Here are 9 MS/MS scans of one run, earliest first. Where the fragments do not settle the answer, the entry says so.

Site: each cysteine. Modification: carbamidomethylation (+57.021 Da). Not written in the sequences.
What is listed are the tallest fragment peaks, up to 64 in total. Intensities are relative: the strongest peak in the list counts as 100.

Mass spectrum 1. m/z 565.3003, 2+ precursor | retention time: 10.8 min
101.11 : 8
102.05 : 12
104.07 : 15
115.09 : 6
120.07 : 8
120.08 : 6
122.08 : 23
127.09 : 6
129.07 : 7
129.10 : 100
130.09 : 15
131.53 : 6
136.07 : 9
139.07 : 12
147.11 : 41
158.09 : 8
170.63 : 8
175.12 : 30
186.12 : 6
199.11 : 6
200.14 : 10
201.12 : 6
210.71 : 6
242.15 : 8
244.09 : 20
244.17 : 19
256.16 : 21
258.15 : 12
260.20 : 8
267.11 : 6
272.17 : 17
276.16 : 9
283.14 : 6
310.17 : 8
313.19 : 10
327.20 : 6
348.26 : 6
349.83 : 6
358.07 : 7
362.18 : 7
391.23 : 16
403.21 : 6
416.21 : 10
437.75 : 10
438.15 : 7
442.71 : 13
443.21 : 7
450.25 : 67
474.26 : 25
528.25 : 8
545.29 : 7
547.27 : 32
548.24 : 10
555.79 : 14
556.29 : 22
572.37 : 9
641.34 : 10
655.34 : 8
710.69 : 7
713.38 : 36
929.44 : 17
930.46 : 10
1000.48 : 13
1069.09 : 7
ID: KASEPAAPTEK selected as M+1, very strong
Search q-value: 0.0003; Order not fixed by the main ion series: S3-E4, P5-A6, P8-T9
Marked peaks:
ion	m/z
y(1)	147.11
y(2)	276.16
y(4)	474.26
y(5)	545.29
y(7)	713.38
y(9)	929.44
y(10)	1000.48
b(2)	200.14
b(4)	416.21
b(7)	655.34
y(1)-H2O	129.10
y(1)-NH3	130.09
y(2)-H2O	258.15
a(1)	101.11
precursor-H2O^2	555.79
precursor-NH3^2	556.29
imm E	102.05

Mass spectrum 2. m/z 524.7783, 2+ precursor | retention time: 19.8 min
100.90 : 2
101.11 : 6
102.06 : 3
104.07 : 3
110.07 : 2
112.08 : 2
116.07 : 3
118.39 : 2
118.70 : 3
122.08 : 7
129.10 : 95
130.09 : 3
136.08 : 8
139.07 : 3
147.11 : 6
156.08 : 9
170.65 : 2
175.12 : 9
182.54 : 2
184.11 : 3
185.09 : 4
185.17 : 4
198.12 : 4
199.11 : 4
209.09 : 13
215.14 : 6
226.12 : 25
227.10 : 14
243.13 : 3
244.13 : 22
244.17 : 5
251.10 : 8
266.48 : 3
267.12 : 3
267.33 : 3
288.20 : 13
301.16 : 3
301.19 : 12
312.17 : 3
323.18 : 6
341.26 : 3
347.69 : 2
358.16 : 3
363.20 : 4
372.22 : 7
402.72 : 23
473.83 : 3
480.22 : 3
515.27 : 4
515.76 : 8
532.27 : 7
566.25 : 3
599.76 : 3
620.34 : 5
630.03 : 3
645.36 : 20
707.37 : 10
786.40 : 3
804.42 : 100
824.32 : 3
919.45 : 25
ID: KDPSTFAGPK selected as M+1, very strong
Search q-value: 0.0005; Taxon: Marchantia polymorpha; Order not fixed by the main ion series: T5-F6
Marked peaks:
ion	m/z
y(1)	147.11
y(2)	244.17
y(3)	301.19
y(4)	372.22
y(6)	620.34
y(7)	707.37
y(8)	804.42
y(8)^2	402.72
y(9)	919.45
b(2)	244.13
y(1)-H2O	129.10
y(1)-NH3	130.09
b(2)-H2O	226.12
b(2)-NH3	227.10
a(1)	101.11
precursor-H2O^2	515.27
precursor-NH3^2	515.76
internal-PS	185.09

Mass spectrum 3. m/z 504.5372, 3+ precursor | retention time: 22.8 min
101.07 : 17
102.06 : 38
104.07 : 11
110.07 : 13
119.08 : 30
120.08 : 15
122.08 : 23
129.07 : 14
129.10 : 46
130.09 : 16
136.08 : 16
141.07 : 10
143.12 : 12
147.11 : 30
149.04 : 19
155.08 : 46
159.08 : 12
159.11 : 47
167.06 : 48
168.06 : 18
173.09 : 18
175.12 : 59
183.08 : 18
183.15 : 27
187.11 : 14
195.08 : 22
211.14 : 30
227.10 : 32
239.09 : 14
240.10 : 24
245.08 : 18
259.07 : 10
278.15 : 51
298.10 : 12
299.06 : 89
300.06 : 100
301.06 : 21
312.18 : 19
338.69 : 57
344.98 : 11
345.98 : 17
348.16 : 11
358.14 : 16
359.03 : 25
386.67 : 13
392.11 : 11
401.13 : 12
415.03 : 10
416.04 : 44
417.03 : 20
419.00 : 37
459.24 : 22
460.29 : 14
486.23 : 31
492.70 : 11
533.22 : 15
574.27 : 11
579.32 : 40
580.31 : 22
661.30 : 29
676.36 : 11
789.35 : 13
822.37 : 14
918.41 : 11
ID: EADEM(ox)EQSDFHR selected as M+2, very strong
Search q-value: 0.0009; Order not fixed by the main ion series: E1-E4
Marked peaks:
ion	m/z
y(1)	175.12
y(2)	312.18
y(3)	459.24
y(4)	574.27
y(5)	661.30
y(6)	789.35
y(7)	918.41
y(8)^2	533.22
y(6)-NH3^2	386.67
b(2)-H2O	183.08
b(3)-H2O	298.10
a(1)	102.06
a(2)	173.09
imm Q	101.07
imm H	110.07
imm F	120.08

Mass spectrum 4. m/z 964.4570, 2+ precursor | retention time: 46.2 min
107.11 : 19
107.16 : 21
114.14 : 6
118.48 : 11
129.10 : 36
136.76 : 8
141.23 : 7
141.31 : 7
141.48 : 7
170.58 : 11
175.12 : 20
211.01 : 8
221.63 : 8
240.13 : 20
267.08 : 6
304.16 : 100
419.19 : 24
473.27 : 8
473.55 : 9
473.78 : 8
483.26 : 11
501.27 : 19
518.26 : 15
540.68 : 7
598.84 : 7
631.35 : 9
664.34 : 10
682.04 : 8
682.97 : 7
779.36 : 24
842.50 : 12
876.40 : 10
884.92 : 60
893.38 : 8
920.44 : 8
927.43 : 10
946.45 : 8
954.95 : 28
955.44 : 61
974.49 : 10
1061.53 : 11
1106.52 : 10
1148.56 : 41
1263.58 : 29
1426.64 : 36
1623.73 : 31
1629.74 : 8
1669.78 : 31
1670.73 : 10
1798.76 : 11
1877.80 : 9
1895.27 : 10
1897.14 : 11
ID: KEGSVYDSSTNQIVDER selected as M+1, very strong
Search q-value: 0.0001; Order not fixed by the main ion series: K1-E2, G3-V5, T10-Q12
Marked peaks:
ion	m/z
y(1)	175.12
y(2)	304.16
y(3)	419.19
y(4)	518.26
y(5)	631.35
y(8)	974.49
y(9)	1061.53
y(10)	1148.56
y(11)	1263.58
y(12)	1426.64
y(15)	1669.78
b(5)	501.27
b(6)	664.34
b(7)	779.36
b(15)	1623.73
b(2)-H2O	240.13
b(5)-H2O	483.26
a(5)	473.27
precursor-H2O^2	954.95
precursor-NH3^2	955.44

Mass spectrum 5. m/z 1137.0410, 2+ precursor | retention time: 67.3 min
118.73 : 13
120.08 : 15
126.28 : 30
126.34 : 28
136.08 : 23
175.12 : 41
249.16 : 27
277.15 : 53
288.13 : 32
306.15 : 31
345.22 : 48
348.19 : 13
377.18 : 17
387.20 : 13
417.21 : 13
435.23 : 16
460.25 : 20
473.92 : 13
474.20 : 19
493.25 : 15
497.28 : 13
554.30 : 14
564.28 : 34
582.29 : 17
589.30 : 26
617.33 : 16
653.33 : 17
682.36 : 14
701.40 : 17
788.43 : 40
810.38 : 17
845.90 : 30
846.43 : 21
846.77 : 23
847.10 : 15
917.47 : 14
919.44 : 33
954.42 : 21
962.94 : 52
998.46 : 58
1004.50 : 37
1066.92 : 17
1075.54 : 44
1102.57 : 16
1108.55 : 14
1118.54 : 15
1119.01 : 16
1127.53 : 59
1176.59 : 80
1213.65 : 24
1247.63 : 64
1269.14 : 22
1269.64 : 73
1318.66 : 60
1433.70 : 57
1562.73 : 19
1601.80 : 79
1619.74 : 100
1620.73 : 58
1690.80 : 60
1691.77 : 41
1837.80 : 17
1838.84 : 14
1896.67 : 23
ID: YLASFAGEDAATASEAKEDAVR selected as M+1, very strong
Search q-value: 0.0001; Order not fixed by the main ion series: Y1-L2, A16-K17, A20-V21
Marked peaks:
ion	m/z
y(1)	175.12
y(3)	345.22
y(4)	460.25
y(5)	589.30
y(7)	788.43
y(8)	917.47
y(9)	1004.50
y(10)	1075.54
y(11)	1176.59
y(12)	1247.63
y(13)	1318.66
y(14)	1433.70
y(15)	1562.73
y(16)	1619.74
y(16)^2	810.38
y(17)	1690.80
y(17)^2	845.90
y(18)^2	919.44
y(19)^2	962.94
y(20)^2	998.46
b(2)	277.15
b(3)	348.19
b(4)	435.23
b(5)	582.29
b(6)	653.33
b(9)	954.42
b(4)-H2O	417.21
b(5)-H2O	564.28
a(2)	249.16
a(5)	554.30
precursor-H2O^2	1127.53
internal-ASF-H2O	288.13
internal-ASF	306.15
internal-ASFA	377.18
imm F	120.08
imm Y	136.08

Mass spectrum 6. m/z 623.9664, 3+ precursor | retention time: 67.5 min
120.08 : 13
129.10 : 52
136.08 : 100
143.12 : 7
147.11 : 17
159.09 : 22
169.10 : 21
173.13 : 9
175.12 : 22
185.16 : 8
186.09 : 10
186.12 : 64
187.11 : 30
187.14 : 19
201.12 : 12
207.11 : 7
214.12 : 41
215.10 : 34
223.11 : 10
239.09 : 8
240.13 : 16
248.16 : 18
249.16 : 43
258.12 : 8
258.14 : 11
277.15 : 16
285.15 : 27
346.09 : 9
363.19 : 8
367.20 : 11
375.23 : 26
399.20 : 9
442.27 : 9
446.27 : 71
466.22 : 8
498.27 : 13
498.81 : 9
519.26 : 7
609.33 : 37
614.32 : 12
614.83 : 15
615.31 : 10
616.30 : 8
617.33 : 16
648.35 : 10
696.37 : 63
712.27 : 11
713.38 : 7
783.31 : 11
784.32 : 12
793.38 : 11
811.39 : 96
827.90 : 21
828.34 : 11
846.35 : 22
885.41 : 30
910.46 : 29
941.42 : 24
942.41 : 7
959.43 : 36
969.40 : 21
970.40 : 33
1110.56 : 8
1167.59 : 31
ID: VDDDEKGSIVDSYASLR selected as M+1, very strong
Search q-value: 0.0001; Order not fixed by the main ion series: D3-E5, G7-S8, S15-L16
Marked peaks:
ion	m/z
y(1)	175.12
y(3)	375.23
y(4)	446.27
y(5)	609.33
y(6)	696.37
y(7)	811.39
y(8)	910.46
y(11)	1167.59
y(12)^2	648.35
y(15)^2	827.90
y(16)^2	885.41
b(2)	215.10
b(8)	846.35
b(9)	959.43
y(7)-H2O	793.38
b(9)-H2O	941.42
b(9)-NH3	942.41
a(2)	187.11
internal-SI-CO	173.13
internal-KG	186.12
internal-SI	201.12
internal-EK-H2O	240.13
internal-EK	258.14
internal-DDD	346.09
imm Y	136.08

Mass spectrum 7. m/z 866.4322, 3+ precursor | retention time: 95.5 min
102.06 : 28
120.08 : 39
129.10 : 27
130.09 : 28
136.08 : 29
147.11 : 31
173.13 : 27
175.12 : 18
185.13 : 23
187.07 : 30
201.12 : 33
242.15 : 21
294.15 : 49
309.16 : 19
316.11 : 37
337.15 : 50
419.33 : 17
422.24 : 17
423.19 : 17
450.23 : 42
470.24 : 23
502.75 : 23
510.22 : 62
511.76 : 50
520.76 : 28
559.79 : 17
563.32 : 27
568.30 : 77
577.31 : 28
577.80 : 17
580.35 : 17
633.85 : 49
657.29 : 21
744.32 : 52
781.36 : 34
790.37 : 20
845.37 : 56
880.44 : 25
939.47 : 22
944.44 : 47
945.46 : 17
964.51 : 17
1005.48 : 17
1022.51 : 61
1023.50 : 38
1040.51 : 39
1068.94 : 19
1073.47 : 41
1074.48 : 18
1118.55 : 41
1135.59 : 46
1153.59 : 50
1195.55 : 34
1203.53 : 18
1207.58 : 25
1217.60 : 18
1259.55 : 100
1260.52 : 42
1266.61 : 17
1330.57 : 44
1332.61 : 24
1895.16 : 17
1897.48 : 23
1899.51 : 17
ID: QPGAILTEETLLAGEEVTSFSEM(ox)K selected as M+1, very strong
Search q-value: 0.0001; Taxon: Marchantia polymorpha; Order not fixed by the main ion series: Q1-L6, T7-E9, G14-E15
Marked peaks:
ion	m/z
y(1)	147.11
y(2)	294.15
y(3)	423.19
y(4)	510.22
y(5)	657.29
y(6)	744.32
y(7)	845.37
y(8)	944.44
y(9)	1073.47
y(11)	1259.55
y(12)	1330.57
b(6)	580.35
b(9)	939.47
b(10)	1040.51
b(11)	1153.59
y(1)-H2O	129.10
y(1)-NH3	130.09
y(8)-CH4SO	880.44
y(11)-CH4SO	1195.55
b(4)-NH3	337.15
b(5)-NH3	450.23
b(6)-NH3	563.32
b(10)-H2O	1022.51
b(10)-NH3	1023.50
b(11)-H2O	1135.59
internal-VT-CO	173.13
internal-AI	185.13
internal-GE	187.07
internal-VT	201.12
internal-GAI	242.15
internal-GEE	316.11
imm E	102.06
imm F	120.08

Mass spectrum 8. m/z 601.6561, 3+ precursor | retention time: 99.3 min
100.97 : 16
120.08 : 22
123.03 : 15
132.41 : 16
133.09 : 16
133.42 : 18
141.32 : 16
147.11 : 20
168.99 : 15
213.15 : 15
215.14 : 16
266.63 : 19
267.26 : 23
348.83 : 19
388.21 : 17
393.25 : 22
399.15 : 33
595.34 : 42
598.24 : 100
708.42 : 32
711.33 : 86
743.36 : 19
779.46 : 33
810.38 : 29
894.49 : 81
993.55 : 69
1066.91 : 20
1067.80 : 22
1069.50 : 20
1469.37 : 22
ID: PDADAQLVVDALTTFVK, very strong
Error: +0.2 ppm; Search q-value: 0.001; Taxon: Marchantia polymorpha; Order not fixed by the main ion series: P1-D4, A5-Q6, F15-V16
Marked peaks:
ion	m/z
y(1)	147.11
y(3)	393.25
y(5)	595.34
y(6)	708.42
y(7)	779.46
y(8)	894.49
y(9)	993.55
b(4)	399.15
b(6)	598.24
b(7)	711.33
b(8)	810.38
internal-LT	215.14
imm F	120.08

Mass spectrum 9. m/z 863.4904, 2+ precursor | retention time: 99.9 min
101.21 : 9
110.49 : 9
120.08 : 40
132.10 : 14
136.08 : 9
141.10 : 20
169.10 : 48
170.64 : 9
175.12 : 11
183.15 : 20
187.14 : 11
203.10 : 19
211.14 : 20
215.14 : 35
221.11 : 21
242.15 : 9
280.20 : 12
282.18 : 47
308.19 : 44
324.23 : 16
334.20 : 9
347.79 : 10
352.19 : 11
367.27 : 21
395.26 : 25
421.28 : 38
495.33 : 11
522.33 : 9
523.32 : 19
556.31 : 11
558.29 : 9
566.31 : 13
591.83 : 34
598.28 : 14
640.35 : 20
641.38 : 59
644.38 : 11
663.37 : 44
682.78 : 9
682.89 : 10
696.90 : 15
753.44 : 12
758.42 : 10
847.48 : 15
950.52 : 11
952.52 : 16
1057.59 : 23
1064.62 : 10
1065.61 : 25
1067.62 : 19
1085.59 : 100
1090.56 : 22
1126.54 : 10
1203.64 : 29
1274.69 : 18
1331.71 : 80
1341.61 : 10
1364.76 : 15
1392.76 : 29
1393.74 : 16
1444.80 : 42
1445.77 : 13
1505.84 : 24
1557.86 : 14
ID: none found

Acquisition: The sample material stems from Marchantia polymorpha. Sample details: run type: fraction series; material: thallus with rhizoids; pooled conditions: Tak-1, Tak-2, Mpfer-1, Mpmri-1; extract: strong cation exchange fractionation; fraction: SCX fraction 6. Enzymatic digestion was performed using trypsin. Peptides were fragmented with HCD and the spectra were recorded on Q Exactive Plus.